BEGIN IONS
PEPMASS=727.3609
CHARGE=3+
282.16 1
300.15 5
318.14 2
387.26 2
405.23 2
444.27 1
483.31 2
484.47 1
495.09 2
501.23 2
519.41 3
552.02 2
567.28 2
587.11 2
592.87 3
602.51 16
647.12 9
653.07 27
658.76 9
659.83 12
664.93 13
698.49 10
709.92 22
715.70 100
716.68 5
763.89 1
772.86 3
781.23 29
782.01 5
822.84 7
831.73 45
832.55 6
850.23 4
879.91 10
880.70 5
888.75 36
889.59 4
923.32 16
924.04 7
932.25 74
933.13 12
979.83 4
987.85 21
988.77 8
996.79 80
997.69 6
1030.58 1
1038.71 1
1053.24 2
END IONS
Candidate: STESNTNQDTNTTKDVIALK - 99%
Intensity explained: 56% | Bonds covered: 9 of 19 | Protein's organism: Staphylococcus aureus | Observed mass: 2179.061 Da | Residues whose order the peaks leave open: S1-T2, N7-Q8, N11-T12, T13-K20
Interpreted peaks: b(3)-H2O at 300.15 | b(3) at 318.14 | b(4)-H2O at 387.26 | b(5) at 519.41 | y(10) 2+ at 552.02 | y(16) 3+ at 592.87 | y(11) 2+ at 602.51 | b(12) 2+ at 647.12 | y(12) 2+ at 659.83 | y(18) 3+ at 664.93 | y(14) 2+ at 781.23 | y(15) 2+ at 831.73 | y(16)-NH3 2+ or y(16)-H2O 2+ at 879.91 | y(16) 2+ at 888.75 | y(17)-H2O 2+ or y(17)-NH3 2+ at 923.32 | y(17) 2+ at 932.25 | y(18) 2+ at 996.79

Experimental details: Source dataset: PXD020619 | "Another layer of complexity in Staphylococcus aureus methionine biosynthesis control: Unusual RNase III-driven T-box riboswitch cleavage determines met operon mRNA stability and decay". Material from Staphylococcus aureus subsp. aureus str. Newman was analysed. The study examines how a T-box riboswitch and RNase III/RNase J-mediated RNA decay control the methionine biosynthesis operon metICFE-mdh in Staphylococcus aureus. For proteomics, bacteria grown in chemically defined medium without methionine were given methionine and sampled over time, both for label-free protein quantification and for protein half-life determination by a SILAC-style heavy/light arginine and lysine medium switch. Sample conditions: strain: Newman; material: cells; medium: chemically defined medium without methionine; treatment: methionine addition after methionine deprivation; dose: 10 mM methionine. Digestion protease: trypsin. MS2 resolution: low (0.5 m/z tolerance).